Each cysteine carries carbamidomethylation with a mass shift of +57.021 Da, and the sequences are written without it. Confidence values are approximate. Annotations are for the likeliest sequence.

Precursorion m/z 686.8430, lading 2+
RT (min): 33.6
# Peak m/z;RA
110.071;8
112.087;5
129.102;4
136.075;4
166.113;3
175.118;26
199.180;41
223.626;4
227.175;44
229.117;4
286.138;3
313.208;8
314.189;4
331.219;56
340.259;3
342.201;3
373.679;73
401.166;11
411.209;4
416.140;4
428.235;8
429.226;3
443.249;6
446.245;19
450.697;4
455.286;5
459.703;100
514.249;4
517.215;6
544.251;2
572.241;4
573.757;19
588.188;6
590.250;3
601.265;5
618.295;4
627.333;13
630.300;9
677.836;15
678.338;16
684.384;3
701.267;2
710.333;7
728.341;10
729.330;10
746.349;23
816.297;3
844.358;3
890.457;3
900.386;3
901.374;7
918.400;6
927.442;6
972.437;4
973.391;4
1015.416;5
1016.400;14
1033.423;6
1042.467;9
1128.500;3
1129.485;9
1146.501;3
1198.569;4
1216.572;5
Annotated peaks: 459.703 (y9^2) | 373.679 (y7^2) | 331.219 (y2) | 227.175 (b2) | 199.180 (a2) | 175.118 (y1) | 746.349 (y7) | 573.757 (y11^2) | 446.245 (y3) | 678.338 (precursor-H2O^2 iso1) | 677.836 (precursor-H2O^2) | 1016.400 (y10-NH3) | 627.333 (b6) | 401.166 (internal IDGD) | 728.341 (y7-H2O) | 729.330 (y7-NH3) | 630.300 (y12^2) | 1042.467 (b11) | 1129.485 (y11-NH3) | 313.208 (y2-H2O) | 428.235 (y3-H2O) | 901.374 (y9-NH3) | 517.215 (y10^2) | 1033.423 (y10) | 918.400 (y9) | 927.442 (b10) | 112.087 (immonium R-NH3) | 601.265 (y5-NH3) | 1015.416 (y10-H2O) | 455.286 (b4) | 1198.569 (b12) | 229.117 (internal ID) | 314.189 (y2-NH3) | 450.697 (y9-H2O^2) | 618.295 (y5) | 1128.500 (y11-H2O) | 340.259 (b3) | 900.386 (y9-H2O) | 1146.501 (y11) | 286.138 (internal IDG) | 844.358 (y8-NH3) | 342.201 (internal LID) | 544.251 (y4-NH3)
Hits:
1) LLIDGDGAGDDRR (confidence 99%)
Modified residues: none
Calculated mass: 1371.6743 Da
Mass error: -2.0 ppm
Protein match: THO complex subunit 7 (THOC7, Q6I9Y2)
Location: 14-26
Stretches of unproven order: G5-D6, G7-A8, G9-D10

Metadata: Source species: Homo sapiens. Recorded for this sample: extract: whole proteome; method: triplex SILAC (light/medium/heavy), basic reversed-phase fractionation, Q Exactive; silac mix: light lenalidomide 1 uM, medium lenalidomide 10 uM, heavy DMSO; fraction: 14. Digestion: trypsin. Fragment ions were generated by HCD.